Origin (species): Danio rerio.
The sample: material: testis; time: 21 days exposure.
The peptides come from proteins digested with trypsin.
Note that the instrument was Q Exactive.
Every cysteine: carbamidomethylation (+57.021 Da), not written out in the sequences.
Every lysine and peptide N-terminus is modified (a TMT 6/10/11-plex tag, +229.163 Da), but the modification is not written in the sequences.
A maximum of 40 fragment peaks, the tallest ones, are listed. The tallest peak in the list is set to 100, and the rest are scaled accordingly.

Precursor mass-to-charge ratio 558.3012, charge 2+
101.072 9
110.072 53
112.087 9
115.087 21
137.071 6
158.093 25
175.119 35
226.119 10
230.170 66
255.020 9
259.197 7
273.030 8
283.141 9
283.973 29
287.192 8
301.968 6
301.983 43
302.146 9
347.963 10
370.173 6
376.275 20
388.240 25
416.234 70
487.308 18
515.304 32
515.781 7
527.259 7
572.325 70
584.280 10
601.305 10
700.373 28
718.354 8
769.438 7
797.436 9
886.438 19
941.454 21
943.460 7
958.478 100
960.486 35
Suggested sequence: GEVGPQGSR
How sure: 0.99
Chemical formula: C43[13C]4H79N14[15N]O16 | Theoretical neutral mass: 1114.5934 Da | Share of listed intensity explained: 54% | Bond coverage: 6 of 8 | Protein match: Chihuahua (col1a1a, Q6U1J5)
Peaks accounted for: y1 (175.119), y6 (601.305), y7 (700.373), b1 (287.192), b2 (416.234), b3 (515.304), b4 (572.325), b6 (797.436), y1-NH3 (158.093), y3-NH3 (302.146), y5-NH3 (527.259), y6-NH3 (584.280), a1 (259.197), a2 (388.240), a3 (487.308), a6 (769.438), PQ internal (226.119), GPQ internal (283.141), PQGS internal (370.173), imm(Q) (101.072), imm(R-NH3) (112.087), tag ion (230.170)